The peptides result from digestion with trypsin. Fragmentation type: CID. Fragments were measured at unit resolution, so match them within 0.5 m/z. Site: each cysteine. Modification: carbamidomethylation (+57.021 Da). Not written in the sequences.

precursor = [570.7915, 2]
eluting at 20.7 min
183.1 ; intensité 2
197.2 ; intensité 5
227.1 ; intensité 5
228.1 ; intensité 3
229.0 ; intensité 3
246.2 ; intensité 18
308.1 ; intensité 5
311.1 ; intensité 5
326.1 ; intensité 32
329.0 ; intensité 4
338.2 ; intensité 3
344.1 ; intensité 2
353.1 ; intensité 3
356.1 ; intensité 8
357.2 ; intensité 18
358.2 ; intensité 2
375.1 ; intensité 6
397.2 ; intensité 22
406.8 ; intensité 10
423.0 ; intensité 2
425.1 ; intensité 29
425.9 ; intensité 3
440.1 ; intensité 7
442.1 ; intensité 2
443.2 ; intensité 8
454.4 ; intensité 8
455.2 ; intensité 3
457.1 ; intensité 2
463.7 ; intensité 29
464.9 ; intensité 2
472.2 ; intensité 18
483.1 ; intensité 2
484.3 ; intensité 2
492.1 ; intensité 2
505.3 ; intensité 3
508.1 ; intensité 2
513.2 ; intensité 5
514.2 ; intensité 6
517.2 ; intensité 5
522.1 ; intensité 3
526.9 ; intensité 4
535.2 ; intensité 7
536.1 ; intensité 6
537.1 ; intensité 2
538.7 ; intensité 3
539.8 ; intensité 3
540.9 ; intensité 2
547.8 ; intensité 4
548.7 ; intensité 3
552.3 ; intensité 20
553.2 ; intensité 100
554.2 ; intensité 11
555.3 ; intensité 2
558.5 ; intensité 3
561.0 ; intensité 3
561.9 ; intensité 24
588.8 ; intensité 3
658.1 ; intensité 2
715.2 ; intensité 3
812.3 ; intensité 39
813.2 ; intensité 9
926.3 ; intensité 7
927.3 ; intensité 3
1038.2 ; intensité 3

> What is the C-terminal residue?
The residue is arginine (R).

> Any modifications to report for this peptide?
Negative.

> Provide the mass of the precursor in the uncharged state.
1139.568 Da, calculated as (m/z − 1.00728) × 2.

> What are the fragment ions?
553.2 b6-NH3, 812.3 y8, 463.7 y9 2+, 561.9 parent-H2O 2+, 552.3 b6-H2O, 554.2 b6-NH3 iso1, 406.8 y8 2+, 813.2 y8 iso1, 440.1 y4-NH3, 926.3 y9, 514.2 y10 2+, 197.2 b2-H2O, 715.2 y7, 927.3 y9 iso1, 483.1 b5, 457.1 y4, 658.1 y6

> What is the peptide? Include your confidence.
ITNPGSNQGPR (firm)